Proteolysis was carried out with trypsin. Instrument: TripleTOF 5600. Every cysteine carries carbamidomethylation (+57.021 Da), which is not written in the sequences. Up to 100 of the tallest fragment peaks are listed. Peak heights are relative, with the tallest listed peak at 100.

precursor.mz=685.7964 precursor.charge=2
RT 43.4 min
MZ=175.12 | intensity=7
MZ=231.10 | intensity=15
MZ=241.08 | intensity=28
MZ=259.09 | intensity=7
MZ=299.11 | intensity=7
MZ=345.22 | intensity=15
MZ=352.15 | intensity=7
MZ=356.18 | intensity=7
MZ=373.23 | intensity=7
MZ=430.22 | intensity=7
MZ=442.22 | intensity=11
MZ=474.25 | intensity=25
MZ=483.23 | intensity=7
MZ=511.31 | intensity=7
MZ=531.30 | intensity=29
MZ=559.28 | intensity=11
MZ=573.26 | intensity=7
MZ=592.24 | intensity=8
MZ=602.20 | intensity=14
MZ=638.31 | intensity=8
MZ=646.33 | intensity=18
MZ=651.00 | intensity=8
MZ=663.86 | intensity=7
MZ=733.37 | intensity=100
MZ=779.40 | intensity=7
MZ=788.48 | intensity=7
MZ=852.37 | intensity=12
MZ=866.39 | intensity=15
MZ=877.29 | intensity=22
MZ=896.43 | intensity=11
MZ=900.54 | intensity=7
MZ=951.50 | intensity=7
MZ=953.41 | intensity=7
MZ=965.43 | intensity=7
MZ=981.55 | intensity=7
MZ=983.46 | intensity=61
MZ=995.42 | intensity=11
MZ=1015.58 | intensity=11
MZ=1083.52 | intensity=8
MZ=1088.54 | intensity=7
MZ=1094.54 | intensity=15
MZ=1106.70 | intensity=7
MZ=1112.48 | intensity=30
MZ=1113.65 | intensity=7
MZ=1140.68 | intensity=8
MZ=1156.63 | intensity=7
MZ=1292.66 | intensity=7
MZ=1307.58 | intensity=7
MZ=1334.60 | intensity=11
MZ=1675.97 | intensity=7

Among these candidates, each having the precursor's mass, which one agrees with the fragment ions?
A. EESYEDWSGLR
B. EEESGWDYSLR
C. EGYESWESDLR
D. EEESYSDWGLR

EEESYSDWGLR, labeled D. Matched b and y ions by option: 5 for A, 5 for B, 1 for C and 9 for D.

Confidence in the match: near certain, 99%
Annotated peaks: {"y1": 175.12, "a2": 231.10, "b2-H2O": 241.08, "b2": 259.09, "y3": 345.22, "y8-H2O++": 483.23, "y4": 531.30, "y5": 646.33, "y6": 733.37, "y7": 896.43, "y8-H2O": 965.43, "y8": 983.46, "y9": 1112.48}